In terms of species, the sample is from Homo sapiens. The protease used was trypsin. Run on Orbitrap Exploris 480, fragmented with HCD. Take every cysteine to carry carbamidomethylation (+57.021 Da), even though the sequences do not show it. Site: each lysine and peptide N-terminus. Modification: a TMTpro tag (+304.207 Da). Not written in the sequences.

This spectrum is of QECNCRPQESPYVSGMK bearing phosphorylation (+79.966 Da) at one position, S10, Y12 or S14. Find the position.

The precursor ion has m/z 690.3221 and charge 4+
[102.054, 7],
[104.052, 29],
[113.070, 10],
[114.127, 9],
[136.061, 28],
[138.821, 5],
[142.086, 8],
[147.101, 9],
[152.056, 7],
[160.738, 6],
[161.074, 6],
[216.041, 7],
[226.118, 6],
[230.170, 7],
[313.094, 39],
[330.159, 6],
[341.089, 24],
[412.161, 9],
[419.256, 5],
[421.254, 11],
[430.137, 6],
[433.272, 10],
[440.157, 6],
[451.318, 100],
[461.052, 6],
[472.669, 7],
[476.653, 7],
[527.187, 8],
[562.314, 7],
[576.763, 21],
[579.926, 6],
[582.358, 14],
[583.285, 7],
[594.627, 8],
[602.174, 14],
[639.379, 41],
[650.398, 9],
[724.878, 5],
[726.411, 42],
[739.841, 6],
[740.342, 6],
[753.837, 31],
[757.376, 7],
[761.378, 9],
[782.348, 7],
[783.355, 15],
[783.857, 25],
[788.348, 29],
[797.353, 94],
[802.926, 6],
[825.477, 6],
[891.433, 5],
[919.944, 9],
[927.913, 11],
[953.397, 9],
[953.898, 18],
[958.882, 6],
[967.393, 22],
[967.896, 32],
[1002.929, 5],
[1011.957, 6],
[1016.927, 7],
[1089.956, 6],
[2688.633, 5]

Checked against y7^2 at 583.285 and b10^2 at 797.353: Y12 fits, no fit for S10. Take y4 at 726.411, b12^2 at 967.393 and b13^2 at 1016.927: this evidence fits Y12 and not S14. The modification is placed on Y12, which gives QECNCRPQESPY[+79.9663]VSGMK.

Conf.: 95%
Peak annotations:
* 451.318 = y1 +K
* 582.358 = y2 +M
* 639.379 = y3 +G
* 726.411 = y4 +S
* 825.477 = y5 +V
* 583.285 = y7^2 +PY[+79.9663]
* 433.272 = b1 +Q
* 562.314 = b2 +E
* 576.763 = b6^2
* 753.837 = b9^2 +PQE
* 797.353 = b10^2 +S
* 967.393 = b12^2 +PY[+79.9663]
* 1016.927 = b13^2 +V
* 788.348 = b10-H2O^2
* 958.882 = b12-NH3^2
* 226.118 = PQ internal
* 313.094 = PY[+79.9663]-CO internal
* 341.089 = PY[+79.9663] internal
* 430.137 = Y[+79.9663]VS internal
* 440.157 = PY[+79.9663]V internal
* 527.187 = SPY[+79.9663]V internal
* 102.054 = immonium E
* 104.052 = immonium M
* 216.041 = immonium Y(ph)
* 967.896 = b12^2 13C